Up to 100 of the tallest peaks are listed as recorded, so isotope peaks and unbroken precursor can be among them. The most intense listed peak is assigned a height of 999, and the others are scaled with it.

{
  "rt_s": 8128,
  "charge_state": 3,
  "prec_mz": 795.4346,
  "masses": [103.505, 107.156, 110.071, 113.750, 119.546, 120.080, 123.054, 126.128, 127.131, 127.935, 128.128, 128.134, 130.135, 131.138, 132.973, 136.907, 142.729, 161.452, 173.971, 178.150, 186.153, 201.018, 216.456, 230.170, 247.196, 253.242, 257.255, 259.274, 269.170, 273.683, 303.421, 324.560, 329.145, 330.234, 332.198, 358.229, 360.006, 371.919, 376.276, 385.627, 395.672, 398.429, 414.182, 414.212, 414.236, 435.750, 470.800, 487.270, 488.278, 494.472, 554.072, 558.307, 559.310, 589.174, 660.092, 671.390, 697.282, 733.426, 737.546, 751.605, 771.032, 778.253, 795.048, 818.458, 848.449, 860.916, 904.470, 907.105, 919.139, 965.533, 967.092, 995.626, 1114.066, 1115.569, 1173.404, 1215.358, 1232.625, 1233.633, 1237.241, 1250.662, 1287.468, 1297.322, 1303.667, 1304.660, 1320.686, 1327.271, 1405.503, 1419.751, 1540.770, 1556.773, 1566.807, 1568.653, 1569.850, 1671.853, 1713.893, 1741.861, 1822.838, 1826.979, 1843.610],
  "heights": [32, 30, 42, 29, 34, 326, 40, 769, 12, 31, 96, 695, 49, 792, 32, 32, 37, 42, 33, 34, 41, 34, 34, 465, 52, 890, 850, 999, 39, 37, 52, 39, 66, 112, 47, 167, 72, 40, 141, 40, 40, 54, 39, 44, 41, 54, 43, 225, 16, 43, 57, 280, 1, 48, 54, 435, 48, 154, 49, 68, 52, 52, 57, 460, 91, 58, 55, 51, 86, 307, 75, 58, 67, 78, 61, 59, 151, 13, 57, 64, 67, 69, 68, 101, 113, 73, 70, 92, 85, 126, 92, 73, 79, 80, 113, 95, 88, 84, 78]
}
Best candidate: [TMT6plex]-QEAIFFVAGTSRDEVEK[TMT6plex]
How sure: 99%
Competing matches: none found
Mods: a TMT 6/10/11-plex tag on the N-terminus and a TMT 6/10/11-plex tag on K17
Theoretical neutral mass: 2383.2789 Da
Precursor mass error: +1.3 ppm
Explained intensity: 51%
Bond coverage: 10 of 16
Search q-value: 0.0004
Protein's organism: Mytilus galloprovincialis
Precursor neutral mass: 2383.282 Da
Identified fragments: {"376.28": "y1", "733.43": "y4", "848.45": "y5", "1320.69": "y10", "1419.75": "y11", "1566.81": "y12", "1713.89": "y13", "1826.98": "y14", "358.23": "b1", "487.27": "b2", "558.31": "b3", "671.39": "b4", "818.46": "b5", "965.53": "b6", "1232.63": "y9-NH3", "1303.67": "y10-NH3", "330.23": "a1", "332.20": "int AIF", "120.08": "immonium F", "230.17": "cleaved tag", "126.13": "reporter", "127.13": "reporter", "128.13": "reporter", "128.13": "reporter", "130.14": "reporter", "131.14": "reporter", "488.28": "b2 isotope", "559.31": "b3 isotope", "1233.63": "y9-NH3 isotope", "1304.66": "y10-NH3 isotope"}

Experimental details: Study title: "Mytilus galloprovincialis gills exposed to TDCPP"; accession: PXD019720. The biological material was derived from Mytilus galloprovincialis. Recorded for this sample: run type: fraction series; material: gills; mixed conditions: control, solvent control (acetone) and TDCPP 10 µg/L at 7 and 28 days; extract: high pH reversed-phase peptide fraction; fraction: fraction 5. Digested with trypsin. Analysis was carried out on LTQ Orbitrap Elite.